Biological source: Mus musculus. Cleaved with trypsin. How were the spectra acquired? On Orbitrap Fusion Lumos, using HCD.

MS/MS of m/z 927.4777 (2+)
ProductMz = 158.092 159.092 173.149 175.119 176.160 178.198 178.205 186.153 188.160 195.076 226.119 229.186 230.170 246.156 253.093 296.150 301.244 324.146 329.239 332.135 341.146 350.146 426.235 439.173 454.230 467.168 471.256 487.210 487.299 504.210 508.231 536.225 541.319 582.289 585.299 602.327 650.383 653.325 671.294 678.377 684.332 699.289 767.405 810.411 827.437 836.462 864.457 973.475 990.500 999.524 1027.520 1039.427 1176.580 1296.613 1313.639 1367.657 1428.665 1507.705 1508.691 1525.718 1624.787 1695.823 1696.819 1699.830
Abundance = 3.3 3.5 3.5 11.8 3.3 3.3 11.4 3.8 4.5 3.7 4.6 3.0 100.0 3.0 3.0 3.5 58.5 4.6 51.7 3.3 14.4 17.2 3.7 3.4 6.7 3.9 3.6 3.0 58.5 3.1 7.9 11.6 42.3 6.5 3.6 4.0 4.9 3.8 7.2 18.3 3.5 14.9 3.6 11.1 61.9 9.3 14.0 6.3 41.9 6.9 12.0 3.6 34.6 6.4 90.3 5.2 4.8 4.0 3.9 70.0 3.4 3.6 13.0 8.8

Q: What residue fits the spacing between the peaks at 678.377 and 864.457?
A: The step is 186.080; tryptophan (W) has residue mass 186.079 and matches it.

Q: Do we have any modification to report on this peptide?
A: Yes, specifically a TMT 6/10/11-plex tag on the N-terminus.

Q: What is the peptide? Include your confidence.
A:
#1 [+229.1629]-VPDHWYPQDLQAR (99%)

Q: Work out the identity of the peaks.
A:
- 158.092: y1-17
- 159.092: Imm-W
- 175.119: y1
- 226.119: internal PQ
- 230.170: cleaved tag
- 246.156: y2
- 253.093: internal DH
- 296.150: internal HW-28
- 301.244: a1
- 324.146: internal HW
- 329.239: b1
- 341.146: internal PQD
- 350.146: internal PDH
- 439.173: internal DHW
- 454.230: internal PQDL
- 487.210: internal HWY
- 487.299: y4
- 504.210: internal YPQD
- 536.225: internal PDHW
- 541.319: b3
- 582.289: internal PQDLQ
- 585.299: y5-17
- 602.327: y5
- 650.383: a4
- 653.325: internal PQDLQA
- 678.377: b4
- 684.332: b9(2+)
- 699.289: internal PDHWY
- 810.411: y7-17
- 827.437: y7
- 836.462: a5
- 864.457: b5
- 973.475: y8-17
- 990.500: y8
- 999.524: a6
- 1027.520: b6
- 1176.580: y9
- 1296.613: y10-17
- 1313.639: y10
- 1367.657: b9
- 1428.665: y11
- 1507.705: y12-18
- 1508.691: y12-17
- 1525.718: y12

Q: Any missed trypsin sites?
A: No.

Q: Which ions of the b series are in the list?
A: b1, b3, b4, b5, b6 and b9.

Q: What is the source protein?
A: Glutathione S-transferase theta-1 (Gstt1, Q64471), residues 80 to 92.

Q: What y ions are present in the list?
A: y1, y2, y4, y5, y7, y8, y9, y10, y11 and y12.